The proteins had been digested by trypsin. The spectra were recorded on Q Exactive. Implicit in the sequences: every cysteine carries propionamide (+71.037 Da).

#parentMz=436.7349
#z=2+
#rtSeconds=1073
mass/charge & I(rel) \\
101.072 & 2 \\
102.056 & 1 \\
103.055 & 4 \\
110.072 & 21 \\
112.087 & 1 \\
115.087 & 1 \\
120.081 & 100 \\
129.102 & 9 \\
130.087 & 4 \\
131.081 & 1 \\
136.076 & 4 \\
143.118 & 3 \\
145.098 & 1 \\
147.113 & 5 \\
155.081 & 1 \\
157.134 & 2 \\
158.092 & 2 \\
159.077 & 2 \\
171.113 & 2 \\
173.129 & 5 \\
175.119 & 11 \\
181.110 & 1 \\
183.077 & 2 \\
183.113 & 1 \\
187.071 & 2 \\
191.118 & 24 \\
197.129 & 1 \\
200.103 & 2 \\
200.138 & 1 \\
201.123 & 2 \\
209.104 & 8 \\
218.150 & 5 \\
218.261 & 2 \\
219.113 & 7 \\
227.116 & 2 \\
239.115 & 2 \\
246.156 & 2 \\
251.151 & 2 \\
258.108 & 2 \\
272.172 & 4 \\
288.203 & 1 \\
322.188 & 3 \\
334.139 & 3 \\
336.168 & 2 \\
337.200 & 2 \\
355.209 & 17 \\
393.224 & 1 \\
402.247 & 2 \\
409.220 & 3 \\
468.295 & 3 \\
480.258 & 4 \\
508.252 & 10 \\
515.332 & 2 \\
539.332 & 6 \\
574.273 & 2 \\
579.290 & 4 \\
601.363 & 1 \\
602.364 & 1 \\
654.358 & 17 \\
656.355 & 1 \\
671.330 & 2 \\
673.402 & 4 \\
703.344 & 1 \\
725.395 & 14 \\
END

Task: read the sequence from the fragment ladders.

The 2+ precursor at m/z 436.7349 corresponds to a neutral mass of 871.455 Da.

In the y series, reading runs from the C-terminus and begins at water plus a proton (19.018):
y1 147.113: +128.095 = K
y2 218.150: +71.037 = A
y3 355.209: +137.059 = H
y4 468.295: +113.086 = L/I
y5 539.332: +71.037 = A
y6 654.358: +115.026 = D
y7 725.395: +71.037 = A
Subtract the last y ion from the whole peptide (MH+): 147.07 = F

b series, read from the N-terminus, beginning at a proton (1.007):
b2 219.113: +218.106 = maybe A + F; order not shown
b3 334.139: +115.026 = D

The matching sequence is FADAIHAK, which has a calculated mass of 871.455 Da. Telling L from I takes more than these masses.

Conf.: confident
Peak assignments: 120.081 -> imm F; 191.118 -> a2; 110.072 -> imm H; 654.358 -> y6; 355.209 -> y3; 725.395 -> y7; 129.102 -> y1-H2O; 209.104 -> int. HA; 219.113 -> b2; 539.332 -> y5; 218.150 -> y2; 147.113 -> y1; 130.087 -> y1-NH3; 322.188 -> int. AIH; 334.139 -> b3; 468.295 -> y4; 251.151 -> int. IH; 201.123 -> y2-NH3; 159.077 -> int. AD-CO; 187.071 -> int. AD; 337.200 -> y3-H2O; 258.108 -> int. ADA; 393.224 -> int. AIHA; 181.110 -> int. HA-CO; 200.138 -> y2-H2O